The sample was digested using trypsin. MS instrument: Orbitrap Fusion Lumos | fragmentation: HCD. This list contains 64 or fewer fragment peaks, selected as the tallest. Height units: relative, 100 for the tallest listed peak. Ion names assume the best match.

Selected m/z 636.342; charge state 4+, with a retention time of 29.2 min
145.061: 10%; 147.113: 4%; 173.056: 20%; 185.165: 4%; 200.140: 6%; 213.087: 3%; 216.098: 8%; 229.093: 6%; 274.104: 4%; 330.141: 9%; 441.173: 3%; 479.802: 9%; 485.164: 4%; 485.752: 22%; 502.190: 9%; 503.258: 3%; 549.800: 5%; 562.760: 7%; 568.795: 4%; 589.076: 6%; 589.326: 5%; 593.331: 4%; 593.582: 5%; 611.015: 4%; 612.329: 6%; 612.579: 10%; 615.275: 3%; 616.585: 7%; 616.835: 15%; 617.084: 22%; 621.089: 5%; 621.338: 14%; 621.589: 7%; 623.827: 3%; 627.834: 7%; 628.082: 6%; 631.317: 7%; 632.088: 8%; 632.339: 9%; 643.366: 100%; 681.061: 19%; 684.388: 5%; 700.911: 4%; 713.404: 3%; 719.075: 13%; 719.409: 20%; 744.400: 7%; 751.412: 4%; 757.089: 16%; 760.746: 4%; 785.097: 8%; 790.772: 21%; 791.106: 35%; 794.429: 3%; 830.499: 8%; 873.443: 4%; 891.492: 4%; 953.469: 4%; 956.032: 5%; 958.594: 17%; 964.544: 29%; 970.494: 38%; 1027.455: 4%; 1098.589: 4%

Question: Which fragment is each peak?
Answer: 147.113 (y1 +K) | 503.258 (y4 +NNQ) | 631.317 (y5 +Q) | 744.400 (y6 +I) | 873.443 (y7 +E) | 970.494 (y8 +P) | 485.752 (y8 2+) | 1098.589 (y9 +K) | 549.800 (y9 2+) | 611.015 (y15 3+) | 964.544 (y16 2+ +P) | 643.366 (y16 3+) | 681.061 (y17 3+ +I) | 719.075 (y18 3+ +N) | 757.089 (y19 3+ +N) | 790.772 (y20 3+ +T) | 593.331 (y20 4+) | 173.056 (b1 +[Carbamyl]-E) | 274.104 (b2 +T) | 502.190 (b4 +NN) | 615.275 (b5 +I) | 953.469 (y8-NH3) | 956.032 (y16-NH3 2+) | 485.164 (b4-NH3) | 145.061 (a1) | 632.088 (precursor-NH3 4+) | 216.098 (internal TN) | 229.093 (internal NN) | 330.141 (internal TNN) | 593.582 (y20 4+ isotope) | 632.339 (precursor-NH3 4+ isotope) | 719.409 (y18 3+ isotope) | 791.106 (y20 3+ isotope)

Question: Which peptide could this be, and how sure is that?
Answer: [Carbamyl]-ETNNIPNHRVLIKPEIQNNQK, highly likely, 85%